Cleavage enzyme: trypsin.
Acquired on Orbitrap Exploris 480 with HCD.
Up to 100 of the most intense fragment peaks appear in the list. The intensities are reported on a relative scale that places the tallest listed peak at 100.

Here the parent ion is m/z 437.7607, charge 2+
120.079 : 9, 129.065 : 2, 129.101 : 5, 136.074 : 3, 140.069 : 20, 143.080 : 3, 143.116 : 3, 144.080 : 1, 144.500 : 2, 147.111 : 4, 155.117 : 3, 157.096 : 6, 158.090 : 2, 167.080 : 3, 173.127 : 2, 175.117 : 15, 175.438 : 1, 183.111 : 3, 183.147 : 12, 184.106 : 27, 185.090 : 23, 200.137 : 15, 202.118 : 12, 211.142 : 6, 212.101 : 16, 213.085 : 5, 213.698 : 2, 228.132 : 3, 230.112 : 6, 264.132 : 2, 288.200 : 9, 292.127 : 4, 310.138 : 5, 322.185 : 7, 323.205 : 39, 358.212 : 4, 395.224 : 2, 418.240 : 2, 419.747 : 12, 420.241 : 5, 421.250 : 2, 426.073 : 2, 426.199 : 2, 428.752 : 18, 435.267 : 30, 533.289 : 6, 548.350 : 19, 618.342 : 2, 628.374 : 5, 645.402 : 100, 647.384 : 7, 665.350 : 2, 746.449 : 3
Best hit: QTPLFLR (confidence 0.99)
Modified residues: none
Formula: C41H67N11O10
Error: -0.4 ppm
Share of listed intensity explained: 63%
Cleavages seen: 6 of 6
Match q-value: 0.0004
Precursor neutral mass: 873.507 Da
Labelled peaks:
| m/z | ion |
|---|---|
| 120.079 | immonium F |
| 158.090 | y1-NH3 |
| 175.117 | y1 |
| 183.147 | internal PL-CO |
| 202.118 | a2 |
| 211.142 | internal PL |
| 212.101 | b2-H2O |
| 213.085 | b2-NH3 |
| 230.112 | b2 |
| 288.200 | y2 |
| 310.138 | b3-NH3 |
| 323.205 | y5++ |
| 358.212 | internal PLF |
| 418.240 | y3-NH3 |
| 428.752 | precursor-H2O++ |
| 435.267 | y3 |
| 548.350 | y4 |
| 628.374 | y5-NH3 |
| 645.402 | y5 |
| 746.449 | y6 |